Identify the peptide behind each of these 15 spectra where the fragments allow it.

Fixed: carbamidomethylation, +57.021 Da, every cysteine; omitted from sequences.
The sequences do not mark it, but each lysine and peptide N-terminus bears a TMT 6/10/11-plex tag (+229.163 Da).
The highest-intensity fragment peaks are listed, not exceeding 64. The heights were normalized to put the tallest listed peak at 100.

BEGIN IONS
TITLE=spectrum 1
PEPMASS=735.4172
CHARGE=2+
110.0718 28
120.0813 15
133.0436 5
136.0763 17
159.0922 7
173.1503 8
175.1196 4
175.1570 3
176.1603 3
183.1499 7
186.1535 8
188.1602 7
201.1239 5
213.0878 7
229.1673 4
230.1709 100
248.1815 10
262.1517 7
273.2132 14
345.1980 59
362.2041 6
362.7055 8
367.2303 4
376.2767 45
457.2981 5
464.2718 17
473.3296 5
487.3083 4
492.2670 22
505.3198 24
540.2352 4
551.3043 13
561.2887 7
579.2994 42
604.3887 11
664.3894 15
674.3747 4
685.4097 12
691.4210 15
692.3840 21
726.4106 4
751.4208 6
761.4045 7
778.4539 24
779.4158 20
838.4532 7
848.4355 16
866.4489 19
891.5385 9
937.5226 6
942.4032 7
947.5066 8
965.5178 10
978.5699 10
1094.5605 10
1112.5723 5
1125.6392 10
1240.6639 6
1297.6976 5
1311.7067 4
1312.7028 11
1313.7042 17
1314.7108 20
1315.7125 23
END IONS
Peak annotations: intact tag at 230.1709, b1 at 345.1980, y1 at 376.2767, b3 at 579.2994, y2 at 505.3198, y5 at 778.4539, b2 at 492.2670, b4 at 692.3840, b5 at 779.4158, b6 at 866.4489, a2 at 464.2718, b6-H2O at 848.4355, y4 at 691.4210, imm F at 120.0813, a4 at 664.3894, a3 at 551.3043, y3 at 604.3887, y7 at 978.5699, y8 at 1125.6392, b8 at 1094.5605, b7 at 965.5178, y6 at 891.5385, b7-H2O at 947.5066, a6 at 838.4532, b3-H2O at 561.2887, b5-H2O at 761.4045, a5 at 751.4208, a7 at 937.5226, internal SL at 201.1239, b4-H2O at 674.3747, y2-H2O at 487.3083, prec-H2O^2 at 726.4106
Best candidate: N(deam)FSLSSVEK (firm)
Intensity explained: 67%
Stretches of unproven order: none

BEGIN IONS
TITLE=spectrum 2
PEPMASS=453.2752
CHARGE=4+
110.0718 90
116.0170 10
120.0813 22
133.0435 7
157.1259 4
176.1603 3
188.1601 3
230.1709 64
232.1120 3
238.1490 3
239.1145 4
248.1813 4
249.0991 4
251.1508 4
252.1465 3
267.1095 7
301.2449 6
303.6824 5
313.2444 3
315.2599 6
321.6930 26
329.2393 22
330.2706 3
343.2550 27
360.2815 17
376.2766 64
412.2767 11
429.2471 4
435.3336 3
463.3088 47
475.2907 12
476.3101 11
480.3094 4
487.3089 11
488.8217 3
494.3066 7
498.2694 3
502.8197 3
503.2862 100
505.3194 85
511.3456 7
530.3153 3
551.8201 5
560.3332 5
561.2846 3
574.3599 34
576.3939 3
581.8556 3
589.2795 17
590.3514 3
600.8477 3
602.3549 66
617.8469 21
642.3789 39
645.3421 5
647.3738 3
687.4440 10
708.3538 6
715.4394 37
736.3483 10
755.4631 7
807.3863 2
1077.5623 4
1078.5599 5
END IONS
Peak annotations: y7-NH3^2 at 602.3549, intact tag at 230.1709, y1 at 376.2766, y2 at 463.3088, b1 at 329.2393, imm F at 120.0813, b7^2 at 617.8469, b2 at 476.3101, b5-NH3^2 at 494.3066, a1 at 301.2449, b6^2 at 560.3332, internal GKDN(deam) at 645.3421, b6-NH3^2 at 551.8201, y3 at 576.3939, b3 at 590.3514, internal GKD at 530.3153, b4 at 647.3738, b5^2 at 502.8197
Best candidate: VFNGKDN(deam)ISK (good) or VFNGKDNISK at M+1 (speculative)
Intensity explained: 35%
Stretches of unproven order: none

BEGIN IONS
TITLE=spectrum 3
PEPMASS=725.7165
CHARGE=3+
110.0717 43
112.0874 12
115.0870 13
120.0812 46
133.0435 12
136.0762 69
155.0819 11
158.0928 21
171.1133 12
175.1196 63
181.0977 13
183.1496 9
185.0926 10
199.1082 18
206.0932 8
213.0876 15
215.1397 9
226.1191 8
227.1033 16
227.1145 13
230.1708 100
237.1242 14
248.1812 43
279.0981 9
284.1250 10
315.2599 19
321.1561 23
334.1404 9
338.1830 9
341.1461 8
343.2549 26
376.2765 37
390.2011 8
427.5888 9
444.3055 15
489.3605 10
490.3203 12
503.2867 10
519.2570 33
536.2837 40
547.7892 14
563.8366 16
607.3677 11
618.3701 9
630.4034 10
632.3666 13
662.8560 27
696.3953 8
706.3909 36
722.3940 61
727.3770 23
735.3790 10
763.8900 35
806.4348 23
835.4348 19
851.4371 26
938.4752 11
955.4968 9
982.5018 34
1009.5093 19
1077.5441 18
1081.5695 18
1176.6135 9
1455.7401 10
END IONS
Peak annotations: intact tag at 230.1708, imm Y at 136.0762, y1 at 175.1196, b4 at 722.3940, imm F at 120.0812, y4 at 536.2837, y6 at 706.3909, b11^2 at 763.8900, y8 at 982.5018, y4-NH3 at 519.2570, y11^2 at 662.8560, b1 at 343.2549, b5 at 851.4371, y12^2 at 727.3770, y2-NH3 at 321.1561, y1-NH3 at 158.0928, a1 at 315.2599, y7 at 835.4348, internal PT at 199.1082, y9 at 1081.5695, b7-NH3 at 1077.5441, b2 at 444.3055, b7^2 at 547.7892, internal PT-H2O at 181.0977, imm R-NH3 at 112.0874, internal GI at 171.1133, b3 at 607.3677, b6 at 938.4752, b10^2 at 735.3790, internal FEG at 334.1404, b8-NH3 at 1176.6135, internal YN(deam) at 279.0981, y2 at 338.1830
Best candidate: LTYN(deam)ESRVFEGIPTYR (firm)
Intensity explained: 67%
Stretches of unproven order: P13-T14

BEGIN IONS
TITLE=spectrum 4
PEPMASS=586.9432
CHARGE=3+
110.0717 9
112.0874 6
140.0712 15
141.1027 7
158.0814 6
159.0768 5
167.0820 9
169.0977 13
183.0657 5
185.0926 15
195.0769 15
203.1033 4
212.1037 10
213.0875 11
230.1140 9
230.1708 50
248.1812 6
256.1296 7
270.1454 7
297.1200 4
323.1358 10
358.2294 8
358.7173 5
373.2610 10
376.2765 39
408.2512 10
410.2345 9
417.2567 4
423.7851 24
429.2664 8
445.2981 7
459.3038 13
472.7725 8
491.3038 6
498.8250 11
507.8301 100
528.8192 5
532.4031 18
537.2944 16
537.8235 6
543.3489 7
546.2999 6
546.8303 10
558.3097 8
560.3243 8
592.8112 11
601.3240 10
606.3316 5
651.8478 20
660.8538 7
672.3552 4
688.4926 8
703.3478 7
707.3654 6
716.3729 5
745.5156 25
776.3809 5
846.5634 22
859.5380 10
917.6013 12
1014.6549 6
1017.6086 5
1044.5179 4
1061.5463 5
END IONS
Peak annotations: nothing assigned
Best candidate: unknown

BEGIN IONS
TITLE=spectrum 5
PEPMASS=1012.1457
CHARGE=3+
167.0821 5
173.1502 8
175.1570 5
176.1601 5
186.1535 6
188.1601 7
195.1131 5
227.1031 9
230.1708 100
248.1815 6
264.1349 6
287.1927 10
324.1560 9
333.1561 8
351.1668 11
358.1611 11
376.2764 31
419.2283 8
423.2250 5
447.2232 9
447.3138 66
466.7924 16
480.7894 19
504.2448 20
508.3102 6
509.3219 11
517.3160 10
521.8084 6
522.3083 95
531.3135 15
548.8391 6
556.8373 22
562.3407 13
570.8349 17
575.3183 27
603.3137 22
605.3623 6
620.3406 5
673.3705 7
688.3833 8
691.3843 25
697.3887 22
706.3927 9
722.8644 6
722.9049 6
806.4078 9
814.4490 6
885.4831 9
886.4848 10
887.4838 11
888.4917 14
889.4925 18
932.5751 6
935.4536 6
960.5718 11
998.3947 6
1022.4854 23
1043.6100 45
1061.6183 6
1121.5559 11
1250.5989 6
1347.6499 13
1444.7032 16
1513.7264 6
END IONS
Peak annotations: nothing assigned
Best candidate: no reliable match

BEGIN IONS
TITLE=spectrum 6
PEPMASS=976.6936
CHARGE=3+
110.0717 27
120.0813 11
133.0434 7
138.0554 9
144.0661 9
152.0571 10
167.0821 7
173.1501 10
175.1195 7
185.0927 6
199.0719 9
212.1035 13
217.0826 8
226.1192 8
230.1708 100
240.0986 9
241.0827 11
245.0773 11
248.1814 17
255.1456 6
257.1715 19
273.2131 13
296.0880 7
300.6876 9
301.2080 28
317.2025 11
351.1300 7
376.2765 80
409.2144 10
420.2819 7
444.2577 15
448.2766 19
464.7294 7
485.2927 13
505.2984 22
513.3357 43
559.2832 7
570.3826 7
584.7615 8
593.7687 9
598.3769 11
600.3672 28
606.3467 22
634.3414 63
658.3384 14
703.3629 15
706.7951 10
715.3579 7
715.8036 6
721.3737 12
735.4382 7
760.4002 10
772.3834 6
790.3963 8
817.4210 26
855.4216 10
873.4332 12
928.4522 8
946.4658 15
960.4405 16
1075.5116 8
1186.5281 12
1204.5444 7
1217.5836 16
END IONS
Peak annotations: intact tag at 230.1708, y1 at 376.2765, b4 at 634.3414, y2 at 513.3357, y3 at 600.3672, b1 at 301.2080, imm H at 110.0717, y5 at 817.4210, b3 at 505.2984, a4 at 606.3467, b2 at 448.2766, y2^2 at 257.1715, y6 at 946.4658, b5-H2O at 703.3629, a1 at 273.2131, y8-H2O at 1186.5281, b5 at 721.3737, internal DE at 245.0773, imm F at 120.0813, y4 at 760.4002, y5^2 at 409.2144, y3^2 at 300.6876, y8-H2O^2 at 593.7687, internal ES-H2O at 199.0719, y6-H2O at 928.4522, y7 at 1075.5116, internal ES at 217.0826, b6-H3PO4 at 790.3963, y6-H2O^2 at 464.7294, a2 at 420.2819, y8 at 1204.5444, imm C(cam) at 133.0434, y10-H2O^2 at 715.8036
Best candidate: AFGESS(ph)T(ph)ES(ph)DEDEEEGCSHK (good) or AFGES(ph)ST(ph)ES(ph)DEDEEEGCSHK (speculative)
Intensity explained: 69%
Stretches of unproven order: S6-D12

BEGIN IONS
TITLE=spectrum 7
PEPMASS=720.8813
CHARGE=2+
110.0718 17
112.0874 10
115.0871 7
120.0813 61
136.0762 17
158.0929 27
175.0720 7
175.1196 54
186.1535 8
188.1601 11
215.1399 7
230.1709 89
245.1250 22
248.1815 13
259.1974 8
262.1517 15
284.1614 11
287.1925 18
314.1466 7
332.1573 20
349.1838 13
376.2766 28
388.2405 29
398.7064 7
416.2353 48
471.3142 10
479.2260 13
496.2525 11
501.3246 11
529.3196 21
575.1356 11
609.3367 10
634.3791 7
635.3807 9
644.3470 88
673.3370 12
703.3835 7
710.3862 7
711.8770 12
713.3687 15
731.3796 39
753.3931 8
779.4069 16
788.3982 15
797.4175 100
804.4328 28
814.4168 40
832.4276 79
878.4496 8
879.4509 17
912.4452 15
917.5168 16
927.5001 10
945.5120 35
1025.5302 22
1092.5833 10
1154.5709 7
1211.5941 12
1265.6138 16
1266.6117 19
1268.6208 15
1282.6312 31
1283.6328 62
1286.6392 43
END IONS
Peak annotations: y7 at 797.4175, intact tag at 230.1709, b4 at 644.3470, b6 at 832.4276, imm F at 120.0813, y1 at 175.1196, b2 at 416.2353, b6-H2O at 814.4168, b5 at 731.3796, b7 at 945.5120, a2 at 388.2405, a6 at 804.4328, y1-NH3 at 158.0929, y2-NH3 at 245.1250, y9 at 1025.5302, b3 at 529.3196, y3-NH3 at 332.1573, b1 at 287.1925, a7 at 917.5168, y7-H2O at 779.4069, b5-H2O at 713.3687, y2 at 262.1517, y8 at 912.4452, y3 at 349.1838, y4-NH3 at 479.2260, prec-H2O^2 at 711.8770, a3 at 501.3246, y4 at 496.2525, imm R-NH3 at 112.0874, y5 at 609.3367, b7-H2O at 927.5001, b8 at 1092.5833, a1 at 259.1974, y6 at 710.3862, internal TL at 215.1399, internal SS at 175.0720, y10 at 1154.5709, a5 at 703.3835
Best candidate: GELN(deam)STLFSSR (firm)
Intensity explained: 71%
Stretches of unproven order: none

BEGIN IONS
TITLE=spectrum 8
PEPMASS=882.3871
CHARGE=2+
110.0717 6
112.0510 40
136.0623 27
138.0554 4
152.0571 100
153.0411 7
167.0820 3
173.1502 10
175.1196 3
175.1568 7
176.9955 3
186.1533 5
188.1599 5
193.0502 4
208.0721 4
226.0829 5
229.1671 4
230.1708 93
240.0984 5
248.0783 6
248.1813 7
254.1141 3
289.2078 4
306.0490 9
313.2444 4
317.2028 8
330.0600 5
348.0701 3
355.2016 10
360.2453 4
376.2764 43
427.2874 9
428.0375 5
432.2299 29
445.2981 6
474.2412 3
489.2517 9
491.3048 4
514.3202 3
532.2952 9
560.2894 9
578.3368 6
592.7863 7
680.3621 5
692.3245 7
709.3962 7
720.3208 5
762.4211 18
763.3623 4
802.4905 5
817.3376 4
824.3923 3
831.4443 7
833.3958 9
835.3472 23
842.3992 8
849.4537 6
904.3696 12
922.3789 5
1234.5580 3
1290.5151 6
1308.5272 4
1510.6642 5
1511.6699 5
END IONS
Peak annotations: intact tag at 230.1708, y1 at 376.2764, b2 at 432.2299, b6 at 835.3472, y5 at 762.4211, b7-H3PO4 at 904.3696, b3 at 489.2517, b4 at 560.2894, prec-H3PO4^2 at 833.3958, a4 at 532.2952, b1 at 317.2028, y6-H3PO4 at 831.4443, a5 at 692.3245, b11-H3PO4 at 1290.5151, y3 at 578.3368, b5 at 720.3208, a1 at 289.2078, y2 at 491.3048, b6-H2O at 817.3376, y10-H3PO4 at 1234.5580
Best candidate: SDGACDS(ph)PSSDK (good) or SDGACDSPS(ph)SDK (speculative)
Intensity explained: 44%
Stretches of unproven order: P8-S9

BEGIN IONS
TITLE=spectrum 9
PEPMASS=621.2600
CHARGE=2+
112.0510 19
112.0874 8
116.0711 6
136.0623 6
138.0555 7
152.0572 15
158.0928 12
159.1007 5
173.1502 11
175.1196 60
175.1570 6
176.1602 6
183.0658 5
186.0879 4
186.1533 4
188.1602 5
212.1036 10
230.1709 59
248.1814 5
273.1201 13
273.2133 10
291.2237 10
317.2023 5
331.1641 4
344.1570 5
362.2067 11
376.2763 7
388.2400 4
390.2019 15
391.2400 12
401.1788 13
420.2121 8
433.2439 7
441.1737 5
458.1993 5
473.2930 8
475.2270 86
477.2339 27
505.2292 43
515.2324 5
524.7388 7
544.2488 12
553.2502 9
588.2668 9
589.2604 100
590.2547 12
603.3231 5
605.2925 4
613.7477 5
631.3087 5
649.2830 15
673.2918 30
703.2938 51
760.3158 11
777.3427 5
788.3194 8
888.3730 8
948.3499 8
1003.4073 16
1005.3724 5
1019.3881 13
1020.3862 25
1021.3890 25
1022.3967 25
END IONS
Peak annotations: prec-CH4SO^2 at 589.2604, y4 at 475.2270, y1 at 175.1196, intact tag at 230.1709, b4-CH4SO at 703.2938, b2 at 505.2292, y6-CH4SO at 673.2918, a2 at 477.2339, b7-CH4SO at 1003.4073, b1 at 390.2019, y3-NH3 at 401.1788, y2-NH3 at 273.1201, y1-NH3 at 158.0928, y5 at 590.2547, b5-CH4SO at 760.3158, a1 at 362.2067, b3-CH4SO at 588.2668, y7-CH4SO at 788.3194, imm R-NH3 at 112.0874, b6-CH4SO at 888.3730, y4-NH3 at 458.1993
Best candidate: CDM(ox)DGQN(deam)R (firm)
Intensity explained: 62%
Stretches of unproven order: G5-N7

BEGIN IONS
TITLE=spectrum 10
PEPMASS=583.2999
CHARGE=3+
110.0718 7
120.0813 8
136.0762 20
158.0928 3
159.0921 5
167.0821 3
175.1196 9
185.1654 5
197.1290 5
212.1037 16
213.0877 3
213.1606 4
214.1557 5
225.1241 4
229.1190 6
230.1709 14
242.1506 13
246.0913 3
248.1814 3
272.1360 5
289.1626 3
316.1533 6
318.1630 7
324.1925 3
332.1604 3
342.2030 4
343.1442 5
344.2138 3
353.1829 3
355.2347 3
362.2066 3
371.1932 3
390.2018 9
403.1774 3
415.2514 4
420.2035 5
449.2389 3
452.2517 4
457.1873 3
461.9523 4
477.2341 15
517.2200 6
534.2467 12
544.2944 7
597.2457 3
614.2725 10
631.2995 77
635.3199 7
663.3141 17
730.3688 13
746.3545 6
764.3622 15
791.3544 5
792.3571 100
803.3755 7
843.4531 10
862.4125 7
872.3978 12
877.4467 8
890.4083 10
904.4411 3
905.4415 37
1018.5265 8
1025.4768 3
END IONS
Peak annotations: b4 at 792.3571, y5 at 631.2995, b5 at 905.4415, b3 at 663.3141, internal PN at 212.1037, a4 at 764.3622, b2 at 477.2341, intact tag at 230.1709, y6 at 730.3688, y4 at 534.2467, y7 at 843.4531, y5-NH3 at 614.2725, y1 at 175.1196, b1 at 390.2018, b6 at 1018.5265, a5 at 877.4467, a3 at 635.3199, y4-NH3 at 517.2200, y5^2 at 316.1533, internal LV-CO at 185.1654, y2-NH3 at 272.1360, y3 at 420.2035, internal VP at 197.1290, imm W at 159.0921, internal PNM at 343.1442, internal LV at 213.1606, internal PNMN at 457.1873, internal NM at 246.0913, y3-NH3 at 403.1774, a1 at 362.2066, a2 at 449.2389, y2 at 289.1626, y1-NH3 at 158.0928
Best candidate: CSWEILVPNMNR (firm)
Intensity explained: 72%
Stretches of unproven order: none

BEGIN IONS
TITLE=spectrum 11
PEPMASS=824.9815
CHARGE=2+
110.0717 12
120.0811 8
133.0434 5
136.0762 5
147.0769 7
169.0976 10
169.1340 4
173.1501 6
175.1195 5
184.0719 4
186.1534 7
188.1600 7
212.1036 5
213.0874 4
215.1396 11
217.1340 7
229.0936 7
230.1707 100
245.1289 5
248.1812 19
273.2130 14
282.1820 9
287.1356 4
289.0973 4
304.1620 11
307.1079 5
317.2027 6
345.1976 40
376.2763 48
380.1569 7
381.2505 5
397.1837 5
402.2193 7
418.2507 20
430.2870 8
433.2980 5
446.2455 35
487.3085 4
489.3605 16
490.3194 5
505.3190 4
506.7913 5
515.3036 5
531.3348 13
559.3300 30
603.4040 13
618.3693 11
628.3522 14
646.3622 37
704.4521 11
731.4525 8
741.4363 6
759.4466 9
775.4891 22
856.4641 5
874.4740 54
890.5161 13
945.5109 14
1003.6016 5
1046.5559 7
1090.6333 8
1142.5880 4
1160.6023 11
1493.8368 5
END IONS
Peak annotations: intact tag at 230.1707, b6 at 874.4740, y1 at 376.2763, b1 at 345.1976, b4 at 646.3622, b2 at 446.2455, b3 at 559.3300, y5 at 775.4891, a2 at 418.2507, y2 at 489.3605, b7 at 945.5109, b4-H2O at 628.3522, a3 at 531.3348, y3 at 603.4040, y6 at 890.5161, y4 at 704.4521, a4 at 618.3693, b9 at 1160.6023, internal TL at 215.1396, b5 at 759.4466, a5 at 731.4525, y8 at 1090.6333, b8 at 1046.5559, a1 at 317.2027, b5-H2O at 741.4363, y7 at 1003.6016, b6-H2O at 856.4641, b9-H2O at 1142.5880, internal ATN at 287.1356
Best candidate: DTLSIN(deam)ATNIK (firm)
Intensity explained: 71%
Stretches of unproven order: none

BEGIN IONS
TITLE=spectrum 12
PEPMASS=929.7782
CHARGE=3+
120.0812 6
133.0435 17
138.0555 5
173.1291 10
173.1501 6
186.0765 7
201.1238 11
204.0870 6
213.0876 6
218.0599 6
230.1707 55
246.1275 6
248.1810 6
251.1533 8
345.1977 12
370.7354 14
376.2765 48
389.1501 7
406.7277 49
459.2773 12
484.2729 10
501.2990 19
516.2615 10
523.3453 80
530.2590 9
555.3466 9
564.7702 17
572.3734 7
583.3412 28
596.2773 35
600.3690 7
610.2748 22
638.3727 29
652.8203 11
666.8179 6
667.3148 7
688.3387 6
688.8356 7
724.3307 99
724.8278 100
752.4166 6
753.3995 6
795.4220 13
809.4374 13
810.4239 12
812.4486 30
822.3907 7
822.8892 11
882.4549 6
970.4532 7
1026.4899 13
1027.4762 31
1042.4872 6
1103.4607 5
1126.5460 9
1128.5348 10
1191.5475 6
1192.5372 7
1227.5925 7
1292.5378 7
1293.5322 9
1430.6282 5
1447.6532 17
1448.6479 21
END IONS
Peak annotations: b10^2 13C at 724.8278, b10^2 at 724.3307, y2 at 523.3453, intact tag at 230.1707, b5^2 at 406.7277, y1 at 376.2765, y7 at 1027.4762, b5 at 812.4486, y3 at 638.3727, b3-NH3 at 583.3412, b8^2 at 610.2748, b10 13C at 1448.6479, b2 at 501.2990, b10 at 1447.6532, imm C(cam) at 133.0435, b5-NH3 at 795.4220, b1 at 345.1977, y5 at 810.4239, b12-NH3^2 at 822.8892, internal TV at 201.1238, b2-NH3 at 484.2729, internal TV-CO at 173.1291, y8 at 1126.5460, b7^2 at 530.2590, b2^2 at 251.1533, y9 at 1227.5925, y6 at 970.4532, b12-H2O^2 at 822.3907, a3 at 572.3734, b3 at 600.3690, internal CIN(deam) at 389.1501, b9^2 13C at 667.3148, internal PD at 213.0876, b9^2 at 666.8179, b6-NH3 at 882.4549, y4 at 753.3995, b7-NH3 at 1042.4872, imm F at 120.0812, internal GC at 218.0599, b10-NH3 at 1430.6282
Best candidate: DRVPDSCCIN(deam)ITVGCGN(deam)DFK (firm)
Intensity explained: 79%
Stretches of unproven order: P4-D5, S6-C7

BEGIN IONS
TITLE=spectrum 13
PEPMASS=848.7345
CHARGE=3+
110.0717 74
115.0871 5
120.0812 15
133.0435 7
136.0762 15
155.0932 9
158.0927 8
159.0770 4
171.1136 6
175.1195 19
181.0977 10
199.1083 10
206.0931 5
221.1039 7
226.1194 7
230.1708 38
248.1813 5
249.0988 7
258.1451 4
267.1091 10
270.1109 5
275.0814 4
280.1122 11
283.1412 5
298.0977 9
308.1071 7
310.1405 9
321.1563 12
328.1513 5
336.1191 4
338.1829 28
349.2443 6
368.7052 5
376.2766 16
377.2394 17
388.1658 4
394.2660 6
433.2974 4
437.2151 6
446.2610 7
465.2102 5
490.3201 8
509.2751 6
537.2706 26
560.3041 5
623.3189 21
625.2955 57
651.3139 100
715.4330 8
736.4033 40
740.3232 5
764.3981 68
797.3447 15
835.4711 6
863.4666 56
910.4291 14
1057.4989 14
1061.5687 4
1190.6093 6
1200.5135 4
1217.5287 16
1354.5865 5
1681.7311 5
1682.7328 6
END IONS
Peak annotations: b3 at 651.3139, imm H at 110.0717, b4 at 764.3981, y5 at 625.2955, b5 at 863.4666, a4 at 736.4033, intact tag at 230.1708, y2 at 338.1829, b2 at 537.2706, a3 at 623.3189, y1 at 175.1195, b1 at 377.2394, y10 at 1217.5287, imm F at 120.0812, y7 at 797.3447, imm Y at 136.0762, y8 at 910.4291, y9 at 1057.4989, y2-NH3 at 321.1563, internal CF-CO at 280.1122, internal PT-H2O at 181.0977, internal EH at 267.1091, internal PT at 199.1083, internal HC at 298.0977, internal PTE-H2O at 310.1405, y1-NH3 at 158.0927, internal EH-H2O at 249.0988, imm C(cam) at 133.0435, internal CF at 308.1071, a2 at 509.2751, b8 at 1190.6093, a5 at 835.4711, y14 13C at 1682.7328, internal LG at 171.1136, a1 at 349.2443, internal PTE at 328.1513, y11 at 1354.5865, y14 at 1681.7311, internal PTEH at 465.2102, y6 at 740.3232, internal CN at 275.0814, internal CNI at 388.1658, internal GT at 159.0770, b7 at 1061.5687
Best candidate: FCNIVPTEHCFLGN(deam)GTEYR (firm)
Intensity explained: 87%
Stretches of unproven order: P6-T7, G15-E17

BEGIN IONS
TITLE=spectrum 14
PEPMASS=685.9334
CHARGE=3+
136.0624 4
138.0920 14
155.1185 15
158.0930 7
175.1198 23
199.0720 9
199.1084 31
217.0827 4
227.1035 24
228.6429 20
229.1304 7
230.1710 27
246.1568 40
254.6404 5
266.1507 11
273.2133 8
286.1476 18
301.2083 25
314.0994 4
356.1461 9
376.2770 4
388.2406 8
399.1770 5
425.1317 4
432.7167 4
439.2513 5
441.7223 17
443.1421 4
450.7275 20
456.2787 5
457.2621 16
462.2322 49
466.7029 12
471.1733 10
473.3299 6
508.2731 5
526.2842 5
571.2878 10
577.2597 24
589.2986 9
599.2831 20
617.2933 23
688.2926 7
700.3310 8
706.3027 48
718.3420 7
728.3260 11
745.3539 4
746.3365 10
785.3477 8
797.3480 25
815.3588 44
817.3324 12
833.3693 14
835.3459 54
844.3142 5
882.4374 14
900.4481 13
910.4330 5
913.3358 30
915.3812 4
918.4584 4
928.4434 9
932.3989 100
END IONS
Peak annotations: y8 at 932.3989, y7 at 835.3459, y4 at 462.2322, y6 at 706.3027, y2 at 246.1568, internal PE-CO at 199.1084, b6-H3PO4 at 913.3358, intact tag at 230.1710, b1 at 301.2083, internal PE at 227.1035, y5 at 577.2597, y1 at 175.1198, b4-H3PO4 at 617.2933, b3-H3PO4 at 457.2621, y7-H2O at 817.3324, y8^2 at 466.7029, b5-H3PO4 at 746.3365, internal PEED at 471.1733, internal SE-H2O at 199.0720, internal PEE at 356.1461, a1 at 273.2133, b2 at 388.2406, y2-NH3 at 229.1304, y6-H2O at 688.2926, y1-NH3 at 158.0930, b5 at 844.3142, internal SE at 217.0827
Best candidate: ASS(ph)CES(ph)IPEEDSEAR (good)
Intensity explained: 62%
Stretches of unproven order: S3-E5, S6-I7, S12-E13

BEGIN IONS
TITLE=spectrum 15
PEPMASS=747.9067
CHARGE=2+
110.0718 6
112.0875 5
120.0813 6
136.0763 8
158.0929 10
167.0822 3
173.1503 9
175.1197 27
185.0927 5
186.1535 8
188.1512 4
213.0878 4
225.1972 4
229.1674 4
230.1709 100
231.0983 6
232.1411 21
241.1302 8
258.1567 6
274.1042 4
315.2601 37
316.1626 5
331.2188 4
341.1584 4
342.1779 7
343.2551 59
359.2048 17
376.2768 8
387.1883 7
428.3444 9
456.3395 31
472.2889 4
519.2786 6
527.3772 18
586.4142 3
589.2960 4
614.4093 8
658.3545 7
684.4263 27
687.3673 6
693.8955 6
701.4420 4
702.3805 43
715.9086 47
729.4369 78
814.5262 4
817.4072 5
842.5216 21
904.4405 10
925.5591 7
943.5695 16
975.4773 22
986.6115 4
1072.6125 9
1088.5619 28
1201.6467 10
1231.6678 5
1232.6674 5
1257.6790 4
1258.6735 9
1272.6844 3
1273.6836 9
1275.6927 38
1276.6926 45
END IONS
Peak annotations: intact tag at 230.1709, b5 at 729.4369, b1 at 343.2551, prec-CH4SO^2 at 715.9086, y6-CH4SO at 702.3805, a1 at 315.2601, b2 at 456.3395, y10-CH4SO at 1088.5619, y1 at 175.1197, y9-CH4SO at 975.4773, b6 at 842.5216, b3 at 527.3772, y3-CH4SO at 359.2048, b7 at 943.5695, y1-NH3 at 158.0929, y8-CH4SO at 904.4405, a2 at 428.3444, b8 at 1072.6125, b4 at 614.4093, internal IASN(deam) at 387.1883, b7-H2O at 925.5591, y2-CH4SO at 258.1567, y7-CH4SO at 817.4072, imm R-NH3 at 112.0875, y5-CH4SO at 589.2960, internal ASN(deam) at 274.1042, a6 at 814.5262, a5 at 701.4420, a4 at 586.4142
Best candidate: LIASN(deam)ITETM(ox)R (firm)
Intensity explained: 67%
Stretches of unproven order: T9-M10

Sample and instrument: Organism: Mus musculus. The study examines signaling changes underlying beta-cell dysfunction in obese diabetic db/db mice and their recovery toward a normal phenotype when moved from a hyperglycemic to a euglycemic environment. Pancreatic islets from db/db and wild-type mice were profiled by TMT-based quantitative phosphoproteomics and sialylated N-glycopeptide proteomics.